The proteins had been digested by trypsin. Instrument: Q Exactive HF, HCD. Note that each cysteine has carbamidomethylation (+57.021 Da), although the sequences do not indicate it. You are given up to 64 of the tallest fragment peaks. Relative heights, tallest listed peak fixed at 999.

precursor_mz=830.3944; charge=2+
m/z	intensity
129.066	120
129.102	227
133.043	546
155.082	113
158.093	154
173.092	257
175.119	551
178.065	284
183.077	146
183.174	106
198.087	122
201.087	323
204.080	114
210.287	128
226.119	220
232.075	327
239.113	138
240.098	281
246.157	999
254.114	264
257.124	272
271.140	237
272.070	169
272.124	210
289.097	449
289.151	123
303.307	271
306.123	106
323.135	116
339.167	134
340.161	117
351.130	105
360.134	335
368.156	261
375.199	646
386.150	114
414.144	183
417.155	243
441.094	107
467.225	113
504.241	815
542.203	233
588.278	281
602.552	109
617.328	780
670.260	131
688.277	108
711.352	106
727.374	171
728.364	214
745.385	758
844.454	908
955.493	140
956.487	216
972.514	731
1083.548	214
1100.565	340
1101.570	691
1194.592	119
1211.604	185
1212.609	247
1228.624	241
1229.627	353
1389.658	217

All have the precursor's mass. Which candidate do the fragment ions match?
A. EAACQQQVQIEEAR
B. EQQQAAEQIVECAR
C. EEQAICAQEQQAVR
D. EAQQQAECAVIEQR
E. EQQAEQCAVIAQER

Option: A; peptide: EAACQQQVQIEEAR.

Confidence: secure
Explained peaks: y1 175.119, y2 246.157, y3 375.199, y4 504.241, y5 617.328, y6 745.385, y7 844.454, y8 972.514, y9 1100.565, y10 1228.624, b2 201.087, b3 272.124, b6 688.277, y1-NH3 158.093, y6-H2O 727.374, y6-NH3 728.364, y8-NH3 955.493, y9-NH3 1083.548, y10-NH3 1211.604, b2-H2O 183.077, b3-H2O 254.114, b4-H2O 414.144, b5-H2O 542.203, b6-H2O 670.260, a2 173.092, internal AC-CO 204.080, internal AC 232.075, internal QQ 257.124, internal CQ 289.097, internal ACQ 360.134, internal CQQ 417.155, imm. C(cam) 133.043, y10-NH3+i 1212.609, y10+i 1229.627